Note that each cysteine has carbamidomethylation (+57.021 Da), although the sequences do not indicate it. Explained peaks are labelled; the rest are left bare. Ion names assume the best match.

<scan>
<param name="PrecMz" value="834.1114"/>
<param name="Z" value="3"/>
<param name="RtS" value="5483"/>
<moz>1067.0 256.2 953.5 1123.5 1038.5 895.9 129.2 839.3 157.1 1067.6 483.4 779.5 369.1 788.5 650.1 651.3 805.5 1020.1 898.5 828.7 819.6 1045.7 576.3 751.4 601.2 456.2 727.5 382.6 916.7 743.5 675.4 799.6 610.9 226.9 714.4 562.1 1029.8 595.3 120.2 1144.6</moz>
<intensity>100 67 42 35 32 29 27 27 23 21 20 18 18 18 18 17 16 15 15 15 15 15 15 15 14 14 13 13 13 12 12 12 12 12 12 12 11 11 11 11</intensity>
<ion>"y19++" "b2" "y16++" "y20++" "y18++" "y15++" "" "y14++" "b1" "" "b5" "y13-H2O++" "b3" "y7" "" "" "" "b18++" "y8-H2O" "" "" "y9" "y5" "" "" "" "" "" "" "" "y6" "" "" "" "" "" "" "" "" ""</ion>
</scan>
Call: [Carbamyl]-LVIGGLDITQNCKEQLVNTVSR
Probability: 0.90
Elemental formula: C105H182N32O36S
Error: +0.3 ppm
Matched intensity: 61%
Backbone bonds with an ion: 13 of 21
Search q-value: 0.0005
Precursor neutral mass: 2499.312 Da
Order taken from the database: T9-K13, E14-Q15, T19-R22

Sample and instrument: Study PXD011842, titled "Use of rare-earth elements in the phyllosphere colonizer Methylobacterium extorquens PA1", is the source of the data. Source organism: Methylorubrum extorquens PA1. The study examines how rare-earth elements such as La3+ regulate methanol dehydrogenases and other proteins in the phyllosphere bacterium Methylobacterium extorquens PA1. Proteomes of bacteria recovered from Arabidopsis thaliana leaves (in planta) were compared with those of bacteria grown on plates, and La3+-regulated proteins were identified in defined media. The sample: strain: PA1; material: bacterial cells. Digestion of the proteins employed trypsin. The peptide ions were fragmented by HCD; the mass spectrometer was Orbitrap Fusion. Low-resolution MS/MS; allow 0.5 m/z on fragment masses.